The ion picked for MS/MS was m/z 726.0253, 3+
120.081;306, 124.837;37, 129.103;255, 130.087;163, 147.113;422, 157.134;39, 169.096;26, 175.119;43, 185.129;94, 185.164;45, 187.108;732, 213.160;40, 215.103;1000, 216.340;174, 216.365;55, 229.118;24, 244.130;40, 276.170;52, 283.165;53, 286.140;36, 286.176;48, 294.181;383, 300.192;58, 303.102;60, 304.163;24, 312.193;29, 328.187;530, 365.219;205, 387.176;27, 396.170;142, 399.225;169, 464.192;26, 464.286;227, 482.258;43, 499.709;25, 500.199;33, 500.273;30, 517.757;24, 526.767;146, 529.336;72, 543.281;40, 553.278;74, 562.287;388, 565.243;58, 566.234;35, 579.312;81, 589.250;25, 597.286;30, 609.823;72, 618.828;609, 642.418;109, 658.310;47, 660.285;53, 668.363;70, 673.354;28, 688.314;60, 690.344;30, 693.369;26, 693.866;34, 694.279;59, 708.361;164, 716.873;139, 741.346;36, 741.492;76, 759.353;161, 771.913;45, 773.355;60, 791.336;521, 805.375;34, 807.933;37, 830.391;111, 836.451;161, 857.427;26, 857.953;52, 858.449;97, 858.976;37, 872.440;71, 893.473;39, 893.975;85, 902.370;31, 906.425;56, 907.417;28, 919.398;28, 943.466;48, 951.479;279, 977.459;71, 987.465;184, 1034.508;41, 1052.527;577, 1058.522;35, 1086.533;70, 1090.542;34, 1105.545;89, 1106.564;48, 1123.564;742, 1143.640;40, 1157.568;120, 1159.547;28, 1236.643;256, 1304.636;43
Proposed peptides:
* KTSLVIVESADNQPETC[+57.0215]ER, probable
Calculated mass: 2175.0478 Da | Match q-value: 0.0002 | From protein: Ankyrin-2 (ANK2, Q01484) | Neutral mass: 2175.054 Da | Order not shown by the fragments: K1-V5, E8-D11
Labelled peaks: y1 175.119, y2 304.163, y6^2 396.170, y3 464.192, b5 529.336, y4 565.243, b6 642.418, b13^2 693.369, b13^2 iso1 693.866, y5 694.279, b7 741.492, y6 791.336, y7-NH3 902.370, y7 919.398, b11 1143.640

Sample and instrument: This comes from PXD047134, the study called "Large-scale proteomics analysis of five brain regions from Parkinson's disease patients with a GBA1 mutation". Sample origin: Homo sapiens. Tissue lysed in 5% SDS, S-Trap digestion with trypsin, nanoUPLC C18 (T3 HSS) 150 min gradient, Q Exactive HFX, data-dependent acquisition Top20. Recorded for this sample: material: brain tissue; clinical group: idiopathic Parkinson's disease. Protease: trypsin. Fragmentation = HCD.